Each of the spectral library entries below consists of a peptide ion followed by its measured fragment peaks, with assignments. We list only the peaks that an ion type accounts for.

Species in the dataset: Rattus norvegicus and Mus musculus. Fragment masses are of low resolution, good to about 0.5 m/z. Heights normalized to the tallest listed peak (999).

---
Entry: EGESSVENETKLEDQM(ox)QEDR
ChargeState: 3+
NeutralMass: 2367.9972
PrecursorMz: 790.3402
mass: [1179.49, 1066.49, 826.37, 937.28, 983.95, 704.68, 822.33, 890.86, 1307.51, 817.58, 590.50, 1180.31, 656.49, 316.19]
rel_int: [999, 664, 625, 535, 509, 495, 444, 422, 409, 291, 278, 260, 250, 241]
ion: ["y9", "y8", "y13^2", "y7", "y16^2", "y11^2", "y6", "y14^2", "y10", "y13-18^2", "y9^2", "y9+i", "y16^3", "b3"]
Confidence: very high, 99%